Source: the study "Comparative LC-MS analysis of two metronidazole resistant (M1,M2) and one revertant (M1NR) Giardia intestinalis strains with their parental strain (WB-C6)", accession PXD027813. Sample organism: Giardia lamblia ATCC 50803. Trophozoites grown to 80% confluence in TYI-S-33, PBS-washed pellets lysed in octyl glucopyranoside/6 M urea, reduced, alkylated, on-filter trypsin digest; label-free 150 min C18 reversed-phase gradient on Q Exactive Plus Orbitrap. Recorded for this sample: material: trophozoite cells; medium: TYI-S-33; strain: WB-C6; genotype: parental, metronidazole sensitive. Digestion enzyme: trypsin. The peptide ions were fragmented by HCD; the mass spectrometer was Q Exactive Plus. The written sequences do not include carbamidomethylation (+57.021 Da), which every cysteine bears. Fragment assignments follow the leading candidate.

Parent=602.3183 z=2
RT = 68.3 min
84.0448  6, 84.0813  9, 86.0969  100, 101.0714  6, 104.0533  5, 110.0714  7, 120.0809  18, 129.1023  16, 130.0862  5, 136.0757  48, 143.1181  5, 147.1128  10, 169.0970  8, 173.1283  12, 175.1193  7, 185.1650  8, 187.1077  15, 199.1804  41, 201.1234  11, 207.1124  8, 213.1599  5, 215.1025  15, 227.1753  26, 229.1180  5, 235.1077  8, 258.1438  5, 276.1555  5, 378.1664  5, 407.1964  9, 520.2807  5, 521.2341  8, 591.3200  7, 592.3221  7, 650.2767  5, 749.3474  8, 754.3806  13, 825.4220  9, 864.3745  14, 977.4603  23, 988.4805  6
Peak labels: 147.11 y1, 276.16 y2, 407.20 y3, 521.23 y5, 650.28 y6, 749.35 y7, 864.37 y8, 977.46 y9, 227.18 b2, 129.10 y1-H2O, 130.09 y1-NH3, 258.14 y2-H2O, 199.18 a2, 187.11 int DV-CO, 201.12 int LD-CO, 215.10 int DV, 229.12 int LD, 84.04 immonium E-H2O, 84.08 immonium K-NH3, 86.10 immonium L/I, 104.05 immonium M
Proposed peptide: LLLDVEGGMEK
ID confidence: very strong, 99%
Calculated monoisotopic mass: 1202.6217 Da
Mass error: +0.3 ppm
Matched intensity: 64%
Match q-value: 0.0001
From protein: Ankyrin repeat protein 1 (GL50803_00114440, A0A644F4B0)
Position in protein: 141-151
Precursor neutral mass: 1202.622 Da
Residues whose order the peaks leave open: none